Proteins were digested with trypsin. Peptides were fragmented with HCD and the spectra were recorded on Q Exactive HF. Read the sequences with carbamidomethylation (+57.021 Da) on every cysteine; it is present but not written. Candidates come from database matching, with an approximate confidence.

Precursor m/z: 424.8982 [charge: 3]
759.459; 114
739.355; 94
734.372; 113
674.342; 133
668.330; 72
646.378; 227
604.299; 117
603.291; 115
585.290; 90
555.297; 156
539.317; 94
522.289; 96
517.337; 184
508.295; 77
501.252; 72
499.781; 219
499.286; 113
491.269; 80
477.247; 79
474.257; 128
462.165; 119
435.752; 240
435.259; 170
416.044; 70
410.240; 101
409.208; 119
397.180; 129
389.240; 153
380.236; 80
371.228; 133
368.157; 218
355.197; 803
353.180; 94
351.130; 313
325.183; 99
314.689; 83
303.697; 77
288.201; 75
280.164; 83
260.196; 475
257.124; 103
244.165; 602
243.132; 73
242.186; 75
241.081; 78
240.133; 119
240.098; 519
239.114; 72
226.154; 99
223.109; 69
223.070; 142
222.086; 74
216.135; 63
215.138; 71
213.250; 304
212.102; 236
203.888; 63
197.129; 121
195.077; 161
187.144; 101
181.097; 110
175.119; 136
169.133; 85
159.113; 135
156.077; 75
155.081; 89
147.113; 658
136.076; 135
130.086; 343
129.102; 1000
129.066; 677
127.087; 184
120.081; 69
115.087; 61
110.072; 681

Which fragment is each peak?
y1-H2O at 129.102; y1 at 147.113; b2-H2O at 240.098; y2 at 260.196; y1-NH3 at 130.086; y7-NH3++ at 435.752; y5 at 646.378; y8-NH3++ at 499.781; b3-H2O at 368.157; y4 at 517.337; y7-H2O++ at 435.259; y3 at 389.240; y3-H2O at 371.228; y6 at 759.459; y8-H2O++ at 499.286; y5-H2O++ at 314.689; y6++ at 380.236; b2-NH3 at 241.081; y8++ at 508.295; y2-H2O at 242.186

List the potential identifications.
EQQQIEKEIK
How sure: 0.99

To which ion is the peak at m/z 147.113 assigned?
m/z 147.113: y1, the last residue (K), charge 1+.